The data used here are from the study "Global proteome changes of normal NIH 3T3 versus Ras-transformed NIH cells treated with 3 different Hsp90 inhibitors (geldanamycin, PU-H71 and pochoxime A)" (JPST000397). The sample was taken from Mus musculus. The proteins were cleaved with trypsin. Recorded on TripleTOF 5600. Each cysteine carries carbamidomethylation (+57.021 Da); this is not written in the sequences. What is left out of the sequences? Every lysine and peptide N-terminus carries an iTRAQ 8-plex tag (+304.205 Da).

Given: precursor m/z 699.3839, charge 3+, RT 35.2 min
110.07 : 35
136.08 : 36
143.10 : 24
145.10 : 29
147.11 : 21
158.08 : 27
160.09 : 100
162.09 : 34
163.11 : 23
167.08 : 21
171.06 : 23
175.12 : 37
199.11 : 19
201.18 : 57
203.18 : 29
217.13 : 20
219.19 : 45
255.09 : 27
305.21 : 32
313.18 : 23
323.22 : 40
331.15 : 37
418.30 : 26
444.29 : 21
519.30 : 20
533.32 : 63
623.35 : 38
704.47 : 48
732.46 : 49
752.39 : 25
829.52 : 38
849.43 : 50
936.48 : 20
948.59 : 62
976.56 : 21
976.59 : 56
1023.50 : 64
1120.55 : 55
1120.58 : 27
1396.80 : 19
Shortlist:
* RVTAPFPSSPESFITR - 99%
Mods: only the fixed ones
Formula: C88[13C]7H150N25[15N]O27
Monoisotopic mass: 2095.1369 Da
Intensity explained: 38%
Cleavages seen: 9 of 15
Protein match: Nuclear receptor coactivator 3 (Ncoa3, O09000)
Order taken from the database: R1-A4, S12-T15
Assignments: {"y1": 175.12, "intact tag": 305.21, "y5": 623.35, "a4": 704.47, "b4": 732.46, "y6": 752.39, "b5": 829.52, "y7": 849.43, "y8": 936.48, "a6": 948.59, "b6": 976.59, "y9": 1023.50, "y10": 1120.58}